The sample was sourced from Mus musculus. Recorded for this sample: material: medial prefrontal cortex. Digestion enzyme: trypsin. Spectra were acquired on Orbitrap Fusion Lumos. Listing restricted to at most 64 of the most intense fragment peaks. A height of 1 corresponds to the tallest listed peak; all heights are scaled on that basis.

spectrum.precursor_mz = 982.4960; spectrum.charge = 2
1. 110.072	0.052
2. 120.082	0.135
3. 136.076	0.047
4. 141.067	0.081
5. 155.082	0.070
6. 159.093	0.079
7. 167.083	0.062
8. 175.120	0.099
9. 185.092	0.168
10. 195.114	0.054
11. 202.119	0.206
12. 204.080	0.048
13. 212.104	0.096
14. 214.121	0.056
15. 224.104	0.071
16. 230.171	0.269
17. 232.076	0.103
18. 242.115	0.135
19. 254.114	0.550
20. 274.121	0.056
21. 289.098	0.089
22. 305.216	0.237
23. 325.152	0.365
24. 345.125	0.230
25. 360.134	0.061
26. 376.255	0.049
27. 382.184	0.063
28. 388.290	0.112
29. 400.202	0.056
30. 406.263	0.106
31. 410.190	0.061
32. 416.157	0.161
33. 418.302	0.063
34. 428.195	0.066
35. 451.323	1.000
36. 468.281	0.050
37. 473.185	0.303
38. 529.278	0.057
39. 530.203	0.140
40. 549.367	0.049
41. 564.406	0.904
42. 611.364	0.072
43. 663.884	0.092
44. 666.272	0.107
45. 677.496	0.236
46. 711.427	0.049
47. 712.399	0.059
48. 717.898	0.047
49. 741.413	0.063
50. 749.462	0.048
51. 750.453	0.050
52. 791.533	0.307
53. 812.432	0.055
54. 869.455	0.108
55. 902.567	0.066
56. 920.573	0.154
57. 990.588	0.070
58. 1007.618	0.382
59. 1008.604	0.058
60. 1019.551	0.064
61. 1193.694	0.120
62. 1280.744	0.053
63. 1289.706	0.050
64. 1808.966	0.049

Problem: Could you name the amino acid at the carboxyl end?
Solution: K = lysine.

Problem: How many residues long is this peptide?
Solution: Its length is 16 residues.

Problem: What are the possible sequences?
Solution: (ac)-AAC(cam)AGGPGSWSENILK(tmtpro)
Match confidence: 90%

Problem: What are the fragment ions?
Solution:
- y1+ +K(tmtpro), 451.323
- y2+ +L, 564.406
- y3+ +I, 677.496
- y4+ +N, 791.533
- y5+ +E, 920.573
- y6+ +S, 1007.618
- y7+ +W, 1193.694
- y10++ +PGS, 717.898
- b2+ +(ac)-AA, 185.092
- b3+ +C(cam), 345.125
- b4+ +A, 416.157
- b5+ +G, 473.185
- b6+ +G, 530.203
- y5-H2O+, 902.567
- y6-NH3+, 990.588
- b2-H2O+, 167.083
- b8-H2O+, 666.272
- int(GP), 155.082
- int(AC(cam)-CO), 204.080
- int(GGP), 212.104
- int(PGS-H2O), 224.104
- int(AC(cam)), 232.076
- int(PGS), 242.115
- int(SW), 274.121
- int(C(cam)AG), 289.098
- int(AC(cam)AG), 360.134
- int(PGSW), 428.195
- Imm-W, 159.093
- cleaved tag, 305.216

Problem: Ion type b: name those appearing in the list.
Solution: b2, b3, b4, b5 and b6.

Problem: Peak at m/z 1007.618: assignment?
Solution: What appears at m/z 1007.618 is y6+, namely the last 6 residues (SENILK), charge 1+.

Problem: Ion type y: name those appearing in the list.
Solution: y1, y2, y3, y4, y5, y6, y7 and y10.

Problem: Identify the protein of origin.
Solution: Protein FAM151B (Fam151b, D3YUE4), residues 2 to 17.